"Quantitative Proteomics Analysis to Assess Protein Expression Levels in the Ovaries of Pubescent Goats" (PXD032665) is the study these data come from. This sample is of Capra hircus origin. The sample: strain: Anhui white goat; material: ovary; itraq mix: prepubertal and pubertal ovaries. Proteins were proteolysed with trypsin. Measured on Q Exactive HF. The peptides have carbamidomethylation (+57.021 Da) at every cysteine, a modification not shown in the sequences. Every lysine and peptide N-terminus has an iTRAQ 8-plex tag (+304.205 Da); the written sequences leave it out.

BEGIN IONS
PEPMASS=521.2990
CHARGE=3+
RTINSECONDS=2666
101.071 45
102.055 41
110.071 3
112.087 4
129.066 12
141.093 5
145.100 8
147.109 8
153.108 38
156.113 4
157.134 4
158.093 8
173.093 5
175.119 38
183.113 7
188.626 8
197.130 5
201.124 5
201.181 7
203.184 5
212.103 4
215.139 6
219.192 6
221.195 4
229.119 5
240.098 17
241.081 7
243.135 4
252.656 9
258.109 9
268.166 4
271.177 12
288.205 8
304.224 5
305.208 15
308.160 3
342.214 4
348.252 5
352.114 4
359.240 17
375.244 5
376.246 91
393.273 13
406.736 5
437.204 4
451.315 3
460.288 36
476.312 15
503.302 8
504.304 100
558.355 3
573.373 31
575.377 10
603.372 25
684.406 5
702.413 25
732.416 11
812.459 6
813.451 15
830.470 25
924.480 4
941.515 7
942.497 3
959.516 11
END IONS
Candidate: AQVEQELTALR
Confidence: high, 99%
Also possible: none close
Formula: C60[13C]7H116N19[15N]O22 | Calculated monoisotopic mass: 1560.8778 Da | Intensity explained: 76% | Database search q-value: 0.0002 | Order taken from the database: none
Assigned peaks:
* 101.071 = imm Q
* 102.055 = imm E
* 112.087 = imm R-NH3
* 158.093 = y1-NH3+
* 173.093 = int TA
* 175.119 = y1+
* 197.130 = int LT-H2O
* 201.124 = int VE-CO
* 215.139 = int LT
* 229.119 = int VE
* 240.098 = int EQ-H2O
* 243.135 = int EL
* 258.109 = int EQ
* 271.177 = y2-NH3+
* 288.205 = y2+
* 342.214 = y3-NH3+
* 348.252 = a1+
* 359.240 = y3+
* 376.246 = b1+
* 406.736 = y7-H2O++
* 460.288 = y4+
* 476.312 = a2+
* 504.304 = b2+
* 573.373 = y5+
* 575.377 = a3+
* 603.372 = b3+
* 684.406 = y6-H2O+
* 702.413 = y6+
* 732.416 = b4+
* 812.459 = y7-H2O+
* 813.451 = y7-NH3+
* 830.470 = y7+
* 941.515 = y8-H2O+
* 942.497 = y8-NH3+
* 959.516 = y8+